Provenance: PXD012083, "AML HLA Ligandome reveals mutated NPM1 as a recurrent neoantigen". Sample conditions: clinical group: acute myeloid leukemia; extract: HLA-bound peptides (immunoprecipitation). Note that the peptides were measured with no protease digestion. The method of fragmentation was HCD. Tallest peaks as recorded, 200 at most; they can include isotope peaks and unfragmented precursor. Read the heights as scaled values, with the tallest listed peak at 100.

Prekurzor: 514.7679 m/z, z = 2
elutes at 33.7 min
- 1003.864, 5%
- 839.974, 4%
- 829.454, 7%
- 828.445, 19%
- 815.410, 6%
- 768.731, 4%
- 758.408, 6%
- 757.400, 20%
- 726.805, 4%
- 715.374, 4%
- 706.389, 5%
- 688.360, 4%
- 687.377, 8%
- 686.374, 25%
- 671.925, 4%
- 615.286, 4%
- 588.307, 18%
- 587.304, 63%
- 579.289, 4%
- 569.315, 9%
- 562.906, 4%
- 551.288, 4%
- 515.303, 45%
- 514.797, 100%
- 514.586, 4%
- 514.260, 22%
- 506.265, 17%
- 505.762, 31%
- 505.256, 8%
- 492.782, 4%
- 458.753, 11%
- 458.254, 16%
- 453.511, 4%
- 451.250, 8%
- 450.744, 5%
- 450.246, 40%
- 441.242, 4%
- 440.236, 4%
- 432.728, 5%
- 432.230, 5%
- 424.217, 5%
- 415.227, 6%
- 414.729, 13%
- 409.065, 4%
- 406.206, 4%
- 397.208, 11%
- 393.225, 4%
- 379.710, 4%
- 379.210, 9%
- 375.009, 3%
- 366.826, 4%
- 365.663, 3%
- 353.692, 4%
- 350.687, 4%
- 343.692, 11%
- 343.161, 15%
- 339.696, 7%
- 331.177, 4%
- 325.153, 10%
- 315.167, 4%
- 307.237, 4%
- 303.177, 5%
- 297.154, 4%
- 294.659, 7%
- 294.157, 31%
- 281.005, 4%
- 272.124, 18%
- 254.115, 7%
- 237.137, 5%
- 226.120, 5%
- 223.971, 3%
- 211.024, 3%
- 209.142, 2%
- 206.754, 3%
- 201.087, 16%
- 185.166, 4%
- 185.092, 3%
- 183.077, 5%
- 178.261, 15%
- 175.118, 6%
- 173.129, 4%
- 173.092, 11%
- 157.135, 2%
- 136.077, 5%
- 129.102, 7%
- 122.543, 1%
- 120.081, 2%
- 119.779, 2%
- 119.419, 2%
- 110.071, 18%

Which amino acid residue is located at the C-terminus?
Phenylalanine, written F.

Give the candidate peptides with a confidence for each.
- EAAAVHGARF, probability 99%

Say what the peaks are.
110.071 → imm H
120.081 → imm F
173.092 → a2
183.077 → b2-H2O
201.087 → b2
209.142 → int VH-CO
237.137 → int VH
254.115 → b3-H2O
272.124 → b3
294.157 → y5 2+
294.659 → y5 2+ 13C
315.167 → a4
325.153 → b4-H2O
343.161 → b4
343.692 → y6 2+
379.210 → y7 2+
379.710 → y7 2+ 13C
393.225 → y3
414.729 → y8 2+
415.227 → y8 2+ 13C
424.217 → b5-H2O
432.230 → b9 2+
432.728 → b9 2+ 13C
450.246 → y4
451.250 → y4 13C
505.762 → prec-H2O 2+
506.265 → prec-H2O 2+ 13C
579.289 → b6
587.304 → y5
588.307 → y5 13C
686.374 → y6
687.377 → y6 13C
757.400 → y7
758.408 → y7 13C
828.445 → y8
829.454 → y8 13C

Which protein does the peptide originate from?
RNA-binding protein 26 (RBM26, Q5T8P6), residues 939 to 948.

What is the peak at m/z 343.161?
m/z 343.161 is assigned as b4, that is, the first 4 residues (EAAA), charge 1+.

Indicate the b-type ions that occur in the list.
b2, b3, b4, b6 and b9.